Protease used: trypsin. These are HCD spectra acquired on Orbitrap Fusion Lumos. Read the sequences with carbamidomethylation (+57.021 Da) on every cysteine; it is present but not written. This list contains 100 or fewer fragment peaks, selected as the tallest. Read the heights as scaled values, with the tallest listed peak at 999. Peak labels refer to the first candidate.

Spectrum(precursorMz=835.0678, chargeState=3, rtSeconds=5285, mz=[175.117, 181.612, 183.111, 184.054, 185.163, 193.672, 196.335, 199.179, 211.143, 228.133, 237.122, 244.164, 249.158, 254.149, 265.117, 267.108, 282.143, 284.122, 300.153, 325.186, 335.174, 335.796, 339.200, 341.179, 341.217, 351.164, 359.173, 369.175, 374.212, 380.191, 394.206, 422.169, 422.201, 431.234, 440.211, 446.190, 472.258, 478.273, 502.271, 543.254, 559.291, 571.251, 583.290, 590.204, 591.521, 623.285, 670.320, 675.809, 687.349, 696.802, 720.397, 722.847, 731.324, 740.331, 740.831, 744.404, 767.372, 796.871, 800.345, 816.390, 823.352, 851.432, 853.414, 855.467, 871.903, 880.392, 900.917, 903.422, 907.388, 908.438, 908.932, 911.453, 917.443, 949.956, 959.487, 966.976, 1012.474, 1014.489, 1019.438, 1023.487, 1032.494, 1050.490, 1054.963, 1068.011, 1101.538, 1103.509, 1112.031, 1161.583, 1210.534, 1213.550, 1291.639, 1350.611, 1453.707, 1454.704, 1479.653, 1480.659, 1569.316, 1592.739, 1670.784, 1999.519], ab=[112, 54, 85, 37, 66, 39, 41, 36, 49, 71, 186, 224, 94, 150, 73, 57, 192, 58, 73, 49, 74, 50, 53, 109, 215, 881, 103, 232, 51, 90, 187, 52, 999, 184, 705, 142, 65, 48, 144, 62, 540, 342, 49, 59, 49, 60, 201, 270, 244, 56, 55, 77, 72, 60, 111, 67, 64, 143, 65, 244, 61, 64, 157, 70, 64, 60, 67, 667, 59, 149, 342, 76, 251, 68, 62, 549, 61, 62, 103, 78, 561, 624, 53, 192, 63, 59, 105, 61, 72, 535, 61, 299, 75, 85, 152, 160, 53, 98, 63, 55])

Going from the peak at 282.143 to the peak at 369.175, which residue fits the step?
The step is 87.032; serine (S) has residue mass 87.032 and matches it.

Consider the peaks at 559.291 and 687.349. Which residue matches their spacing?
Difference 128.058, in line with glutamine (Q) (residue mass 128.059).

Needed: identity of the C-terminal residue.
It is arginine (R).

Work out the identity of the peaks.
- 175.12: y1
- 374.21: y3
- 431.23: y4
- 502.27: y5
- 559.29: y6
- 687.35: y7
- 816.39: y8
- 903.42: y9
- 1050.49: y10
- 1213.55: y11
- 1350.61: y12
- 675.81: y12 2+
- 1479.65: y13
- 740.33: y13 2+
- 1592.74: y14
- 796.87: y14 2+
- 853.41: y15 2+
- 917.44: y16 2+
- 966.98: y17 2+
- 1032.49: y18 2+
- 1068.01: y19 2+
- 282.14: b3
- 369.18: b4
- 440.21: b5
- 571.25: b6
- 670.32: b7
- 911.45: b9
- 1453.71: b13
- 908.93: b16 2+
- 731.32: y13-H2O 2+
- 908.44: y16-H2O 2+
- 1023.49: y18-H2O 2+
- 265.12: b3-NH3
- 351.16: b4-H2O
- 422.20: b5-H2O
- 1670.78: b15-NH3
- 254.15: a3
- 341.18: a4
- 543.25: a6
- 228.13: VQ internal
- 267.11: EH internal
- 341.22: VQL internal
- 359.17: MVQ internal
- 380.19: LEH internal
- 472.26: MVQL internal
- 1454.70: b13 isotope
- 1480.66: y13 isotope

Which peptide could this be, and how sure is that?
(-17.03)-QGLSAMVQLLEHYFSEQGAGQAR
How sure: 0.99

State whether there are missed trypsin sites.
It has none.

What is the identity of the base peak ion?
Ion b5-H2O is the peak at m/z 422.201: the first 5 residues (QGLSA), charge 1+ after loss of water.